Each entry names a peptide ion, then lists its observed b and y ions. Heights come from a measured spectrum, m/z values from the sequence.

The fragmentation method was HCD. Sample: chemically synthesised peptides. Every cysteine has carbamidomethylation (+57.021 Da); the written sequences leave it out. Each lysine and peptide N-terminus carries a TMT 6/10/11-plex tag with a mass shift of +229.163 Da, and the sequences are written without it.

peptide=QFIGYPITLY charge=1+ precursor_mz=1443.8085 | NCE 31
358.23 27 b1+
505.30 49 b2+
606.35 7 y5+
618.38 41 b3+
675.40 87 b4+
838.47 100 b5+
935.52 8 b6+
1048.60 22 b7+
1149.65 17 b8+
1262.73 5 b9+

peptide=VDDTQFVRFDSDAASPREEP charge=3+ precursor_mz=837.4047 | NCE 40
116.07 29 y1+
329.24 37 b1+
444.27 55 b2+
530.26 7 y4+
559.29 100 b3+
595.82 12 b8++
627.31 24 y5+
660.34 34 b4+
714.34 17 y6+
726.87 71 b10++
770.39 14 b11++
785.38 13 y7+
788.40 80 b5+
827.90 88 b12++
856.42 96 y8+
863.42 32 b13++
898.94 23 b14++
935.47 53 b6+
942.45 26 b15++
971.44 8 y9+
976.46 32 y17++
1033.97 15 y18++
1058.47 55 y10+
1091.49 12 y19++
1320.57 12 y12+

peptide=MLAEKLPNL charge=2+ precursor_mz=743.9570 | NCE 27
132.10 9 y1+
343.20 25 y3+
361.21 19 b1+
456.28 4 y4+
474.29 18 b2+
516.32 22 b5++
545.33 10 b3+
572.86 100 b6++
621.39 7 b7++
674.37 11 b4+
678.41 26 b8++
813.54 11 y5+
942.58 6 y6+
1013.62 14 y7+
1031.63 3 b5+
1126.70 10 y8+
1144.72 15 b6+

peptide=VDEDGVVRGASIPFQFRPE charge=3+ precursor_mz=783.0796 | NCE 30
245.11 15 y2+
329.24 7 b1+
444.27 17 b2+
460.73 6 y7++
548.28 3 y4+
550.30 19 b8++
573.31 6 b3+
578.81 1 b9++
614.33 3 b10++
657.85 6 b11++
676.34 3 y5+
688.34 54 b4+
702.87 2 y12++
714.39 22 b12++
745.36 4 b5+
752.41 2 y13++
823.41 2 y6+
830.45 100 y15++
836.45 8 b14++
844.42 11 b6+
887.97 11 y16++
900.48 7 b15++
920.46 20 y7+
943.49 5 b7+
952.49 12 y17++
974.01 2 b16++
1010.00 9 y18++
1120.58 2 y9+
1191.62 2 y10+
1248.64 5 y11+

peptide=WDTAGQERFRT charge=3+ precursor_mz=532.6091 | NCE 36
120.07 3 y1+
276.17 3 y2+
290.17 7 y4++
416.25 12 b1+
423.24 13 y3+
482.75 59 y8++
531.28 100 b2+
533.28 97 y9++
587.30 10 b8++
590.79 10 y10++
632.32 73 b3+
660.83 9 b9++
703.36 28 b4+
760.38 25 b5+
888.44 8 b6+
1017.48 5 b7+

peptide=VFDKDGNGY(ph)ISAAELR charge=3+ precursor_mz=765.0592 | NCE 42
175.12 99 y1+
288.20 100 y2+
329.24 52 b1+
417.25 10 y3+
474.80 9 b4++
476.31 19 b2+
488.28 12 y4+
532.31 74 b5++
559.32 14 y5+
560.82 7 b6++
591.33 73 b3+
617.85 13 b7++
646.35 56 y6+
759.44 10 y7+
767.87 24 b9++
824.41 5 b10++
851.92 6 y13++
1059.49 12 y9+
1230.55 27 y11+

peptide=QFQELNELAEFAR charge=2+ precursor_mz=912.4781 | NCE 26
175.12 40 y1+
246.16 6 y2+
358.23 100 b1+
393.22 55 y3+
505.30 37 b2+
522.27 11 y4+
593.30 16 y5+
633.36 33 b3+
706.39 43 y6+
762.40 48 b4+
835.43 14 y7+
875.48 33 b5+
949.47 25 y8+
989.53 16 b6+
1062.56 39 y9+
1118.57 48 b7+
1191.60 30 y10+
1231.65 25 b8+
1302.69 25 b9+
1319.66 33 y11+
1431.73 43 b10+
1466.73 75 y12+
1578.80 10 b11+
1649.84 14 b12+

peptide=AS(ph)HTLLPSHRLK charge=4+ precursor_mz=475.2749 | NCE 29
303.14 7 b3++
322.87 5 y6+++
353.66 8 b4++
376.28 6 y1+
410.20 5 b5++
431.94 2 y9+++
435.28 3 y5++
466.74 3 b6++
483.81 100 y6++
540.35 35 y7++
596.89 35 y8++
647.41 13 y9++

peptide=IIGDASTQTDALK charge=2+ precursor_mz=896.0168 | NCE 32
343.25 100 b1+
376.28 72 y1+
456.34 50 b2+
489.36 25 y2+
513.36 12 b3+
560.40 94 y3+
628.39 81 b4+
675.42 12 y4+
699.42 19 b5+
776.47 16 y5+
786.46 12 b6+
887.50 28 b7+
904.53 9 y6+
1005.58 9 y7+
1015.56 6 b8+
1092.61 9 y8+
1116.61 3 b9+
1163.65 25 y9+
1231.64 25 b10+
1278.67 3 y10+
1302.67 9 b11+
1335.70 19 y11+
1415.76 6 b12+
1448.78 22 y12+